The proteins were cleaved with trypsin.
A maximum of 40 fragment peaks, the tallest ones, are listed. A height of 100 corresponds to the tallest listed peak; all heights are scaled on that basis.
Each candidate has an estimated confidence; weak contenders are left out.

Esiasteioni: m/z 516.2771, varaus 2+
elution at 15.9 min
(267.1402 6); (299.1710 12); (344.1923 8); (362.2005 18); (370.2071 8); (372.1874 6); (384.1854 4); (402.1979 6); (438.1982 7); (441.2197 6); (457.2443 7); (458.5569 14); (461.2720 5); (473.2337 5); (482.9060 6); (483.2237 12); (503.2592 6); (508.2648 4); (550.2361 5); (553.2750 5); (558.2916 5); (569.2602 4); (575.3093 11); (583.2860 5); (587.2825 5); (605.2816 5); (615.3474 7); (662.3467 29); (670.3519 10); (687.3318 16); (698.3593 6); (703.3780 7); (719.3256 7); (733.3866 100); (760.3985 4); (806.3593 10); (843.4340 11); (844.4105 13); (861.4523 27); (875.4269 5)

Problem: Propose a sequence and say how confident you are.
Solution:
#1 (+57.02)-LQASNVTNK: 0.90

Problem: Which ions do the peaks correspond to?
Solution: 733.39 = y_7, 662.35 = y_6, 861.45 = y_8, 362.20 = y_3, 844.41 = y_8-NH3, 299.17 = b_2, 575.31 = y_5, 843.43 = y_8-H2O, 670.35 = b_6, 370.21 = b_3, 344.19 = y_3-H2O, 457.24 = b_4, 372.19 = internal-ASNV, 402.20 = internal-SNVT, 461.27 = y_4, 558.29 = y_5-NH3, 553.28 = b_5-H2O

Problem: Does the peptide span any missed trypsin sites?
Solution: None present.

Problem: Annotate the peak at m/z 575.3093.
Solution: The signal at m/z 575.3093 corresponds to y_5, namely the last 5 residues (NVTNK), charge 1+.

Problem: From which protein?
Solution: RNA-binding protein Raly (RALY, Q9UKM9), residues 5 to 13.